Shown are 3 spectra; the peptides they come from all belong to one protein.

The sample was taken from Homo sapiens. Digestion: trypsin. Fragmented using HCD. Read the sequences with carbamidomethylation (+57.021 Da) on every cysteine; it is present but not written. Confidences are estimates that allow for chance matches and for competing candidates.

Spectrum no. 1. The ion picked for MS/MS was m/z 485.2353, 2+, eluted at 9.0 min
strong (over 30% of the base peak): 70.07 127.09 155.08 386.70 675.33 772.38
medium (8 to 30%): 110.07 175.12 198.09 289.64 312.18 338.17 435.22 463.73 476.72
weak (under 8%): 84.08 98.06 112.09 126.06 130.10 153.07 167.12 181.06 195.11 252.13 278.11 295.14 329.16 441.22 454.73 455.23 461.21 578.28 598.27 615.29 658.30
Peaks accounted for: 70.07: P immonium, 110.07: H immonium, 112.09: R-NH3 immonium, 167.12: PP-CO internal, 175.12: y1, 195.11: PP internal, 198.09: b2, 289.64: y4++, 295.14: b3, 312.18: y2, 329.16: y5-H2O++, 338.17: y5++, 386.70: y6++, 435.22: y7++, 441.22: y3, 461.21: PPHE internal, 476.72: parent-NH3++, 578.28: y4, 598.27: PPHEH internal, 658.30: b6, 675.33: y5, 772.38: y6
Top hit: (+43.01)-GPPPHEHR (confidence 0.99)

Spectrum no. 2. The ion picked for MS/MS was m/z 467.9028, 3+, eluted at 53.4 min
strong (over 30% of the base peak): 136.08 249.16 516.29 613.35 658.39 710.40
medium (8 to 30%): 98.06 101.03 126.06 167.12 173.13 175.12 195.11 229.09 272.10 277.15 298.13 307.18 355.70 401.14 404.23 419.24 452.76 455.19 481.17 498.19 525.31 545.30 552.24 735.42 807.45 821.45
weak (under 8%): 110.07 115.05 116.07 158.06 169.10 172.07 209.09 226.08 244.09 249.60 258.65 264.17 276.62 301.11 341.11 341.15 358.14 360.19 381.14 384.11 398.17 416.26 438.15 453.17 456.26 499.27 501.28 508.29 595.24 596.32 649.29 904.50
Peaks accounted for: 101.03: b1, 158.06: b2, 167.12: PP-CO internal, 172.07: GN internal, 175.12: y1, 195.11: PP internal, 226.08: NE-H2O internal, 244.09: NE internal, 258.65: y4++, 272.10: b3, 301.11: GNE internal, 307.18: y5++, 341.15: NEP internal, 355.70: y6++, 384.11: b4-NH3, 398.17: GNEP internal, 401.14: b4, 404.23: y7++, 419.24: y3, 452.76: y8++, 481.17: b5-NH3, 498.19: b5, 499.27: y4-NH3, 501.28: y9++, 516.29: y4, 595.24: b6, 596.32: y5-NH3, 613.35: y5, 710.40: y6, 807.45: y7, 904.50: y8
Top hit: (+43.01)-GGNEPPPPPPPFR (confidence 0.99)

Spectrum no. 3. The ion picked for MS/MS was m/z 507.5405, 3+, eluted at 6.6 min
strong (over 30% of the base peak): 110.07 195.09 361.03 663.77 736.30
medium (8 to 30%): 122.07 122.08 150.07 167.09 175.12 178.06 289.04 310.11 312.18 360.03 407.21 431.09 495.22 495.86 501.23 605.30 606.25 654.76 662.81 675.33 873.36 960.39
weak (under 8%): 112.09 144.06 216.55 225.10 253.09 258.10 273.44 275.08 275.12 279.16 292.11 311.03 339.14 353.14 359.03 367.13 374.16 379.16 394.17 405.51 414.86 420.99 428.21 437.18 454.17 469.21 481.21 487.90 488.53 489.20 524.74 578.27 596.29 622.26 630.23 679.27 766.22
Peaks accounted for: 110.07: H immonium, 112.09: R-NH3 immonium, 167.09: a2, 175.12: y1, 195.09: b2, 225.10: HS internal, 253.09: HD internal, 292.11: b3-H2O, 310.11: b3, 339.14: a4, 367.13: b4, 437.18: y8++, 488.53: y14+++, 606.25: y12++, 622.26: y5, 630.23: b7-H2O, 654.76: y13-H2O++, 663.77: y13++, 679.27: y6, 736.30: y7, 873.36: y8, 960.39: y9
Top hit: GHDGGHSHGGDMSNR (confidence 0.99)

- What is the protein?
  Serine/threonine-protein phosphatase 1 regulatory subunit 10 (PPP1R10, Q96QC0).

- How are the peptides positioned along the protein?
  GGNEPPPPPPPFR (711-723), GPPPHEHR (874-881), GHDGGHSHGGDMSNR (895-909).

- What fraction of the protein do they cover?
  Out of 940 residues, 36; that is 4%.